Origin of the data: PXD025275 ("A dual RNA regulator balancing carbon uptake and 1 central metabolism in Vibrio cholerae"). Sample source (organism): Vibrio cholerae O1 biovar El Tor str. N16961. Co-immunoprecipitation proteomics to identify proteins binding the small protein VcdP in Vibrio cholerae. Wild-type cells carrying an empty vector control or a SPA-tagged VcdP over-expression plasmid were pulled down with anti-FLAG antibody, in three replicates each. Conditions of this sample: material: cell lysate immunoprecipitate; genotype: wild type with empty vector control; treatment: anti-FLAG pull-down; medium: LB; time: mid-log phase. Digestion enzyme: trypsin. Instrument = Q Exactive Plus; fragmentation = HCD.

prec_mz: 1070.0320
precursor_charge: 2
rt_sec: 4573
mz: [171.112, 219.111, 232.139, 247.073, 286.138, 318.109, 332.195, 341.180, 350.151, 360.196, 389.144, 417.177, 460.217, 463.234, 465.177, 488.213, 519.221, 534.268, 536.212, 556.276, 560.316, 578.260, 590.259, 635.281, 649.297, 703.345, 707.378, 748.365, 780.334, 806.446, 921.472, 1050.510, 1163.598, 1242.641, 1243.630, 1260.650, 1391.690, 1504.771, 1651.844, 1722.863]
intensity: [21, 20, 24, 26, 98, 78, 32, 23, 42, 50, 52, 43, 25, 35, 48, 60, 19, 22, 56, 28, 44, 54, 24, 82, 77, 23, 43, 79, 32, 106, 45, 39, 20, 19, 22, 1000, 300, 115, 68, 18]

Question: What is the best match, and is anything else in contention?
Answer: AVDMAFLMPIEDVFSIQGR
ID confidence: 99%

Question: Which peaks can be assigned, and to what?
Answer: 232.139 y2+ | 360.196 y3+ | 560.316 y5+ | 707.378 y6+ | 806.446 y7+ | 921.472 y8+ | 1050.510 y9+ | 1163.598 y10+ | 1260.650 y11+ | 1391.690 y12+ | 1504.771 y13+ | 1651.844 y14+ | 1722.863 y15+ | 171.112 b2+ | 286.138 b3+ | 417.177 b4+ | 488.213 b5+ | 635.281 b6+ | 748.365 b7+ | 1242.641 y11-H2O+ | 1243.630 y11-NH3+ | 460.217 a5+ | 219.111 int. AF | 247.073 int. DM | 318.109 int. DMA | 332.195 int. AFL | 350.151 int. MAF | 463.234 int. MAFL | 465.177 int. DMAF

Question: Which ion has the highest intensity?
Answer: The signal at m/z 1260.650 corresponds to y11+, namely the last 11 residues (PIEDVFSIQGR), charge 1+.

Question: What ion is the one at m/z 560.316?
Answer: The ion observed at m/z 560.316 is y5+. It represents the last 5 residues (SIQGR), charge 1+.

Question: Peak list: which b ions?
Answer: b2, b3, b4, b5, b6 and b7.